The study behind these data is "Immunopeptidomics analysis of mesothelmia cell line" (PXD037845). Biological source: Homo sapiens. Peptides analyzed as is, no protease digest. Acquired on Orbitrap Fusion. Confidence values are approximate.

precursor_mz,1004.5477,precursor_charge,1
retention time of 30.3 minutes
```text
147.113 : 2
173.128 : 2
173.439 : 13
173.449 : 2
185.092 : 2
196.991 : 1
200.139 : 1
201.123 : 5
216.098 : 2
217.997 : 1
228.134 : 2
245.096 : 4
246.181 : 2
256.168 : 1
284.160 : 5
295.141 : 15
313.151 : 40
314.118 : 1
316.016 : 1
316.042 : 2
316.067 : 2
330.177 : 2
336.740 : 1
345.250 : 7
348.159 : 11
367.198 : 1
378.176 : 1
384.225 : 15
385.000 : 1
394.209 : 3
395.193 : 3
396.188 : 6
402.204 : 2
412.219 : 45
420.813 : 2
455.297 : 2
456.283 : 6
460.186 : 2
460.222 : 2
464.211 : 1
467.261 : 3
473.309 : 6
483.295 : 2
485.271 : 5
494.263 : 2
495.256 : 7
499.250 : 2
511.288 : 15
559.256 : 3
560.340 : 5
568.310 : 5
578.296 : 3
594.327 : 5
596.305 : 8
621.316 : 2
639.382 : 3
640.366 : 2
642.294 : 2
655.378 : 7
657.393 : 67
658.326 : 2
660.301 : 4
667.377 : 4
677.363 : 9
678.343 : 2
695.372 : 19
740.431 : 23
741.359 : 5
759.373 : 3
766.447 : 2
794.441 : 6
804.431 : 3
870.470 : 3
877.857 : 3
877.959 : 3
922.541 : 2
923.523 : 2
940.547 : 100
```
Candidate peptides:
* SLM(+15.99)PSQVVK 99%
Elemental formula: C43H77N11O14S; Precursor mass error: +3.2 ppm; Cleavages seen: 7 of 8; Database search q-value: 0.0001; From protein: EH domain-containing protein 1 (EHD1, Q9H4M9); Residues: 402-410; Species: Homo sapiens; Precursor neutral mass: 1003.540 Da; Residues the ladder does not order: S1-L2
Fragment ions: 147.113 is y1, 173.128 is a2, 201.123 is b2, 246.181 is y2, 284.160 is b3-CH4SO, 295.141 is int. PSQ-H2O, 313.151 is int. PSQ, 345.250 is y3, 348.159 is b3, 412.219 is int. PSQV, 455.297 is y4-H2O, 456.283 is y4-NH3, 460.186 is int. M(+15.99)PSQ, 473.309 is y4, 511.288 is int. PSQVV, 560.340 is y5, 596.305 is b6-CH4SO, 639.382 is y6-H2O, 640.366 is y6-NH3, 642.294 is b6-H2O, 657.393 is y6, 660.301 is b6, 695.372 is b7-CH4SO, 740.431 is y7-CH4SO, 741.359 is b7-H2O, 759.373 is b7, 794.441 is b8-CH4SO, 804.431 is y7, 940.547 is prec-CH4SO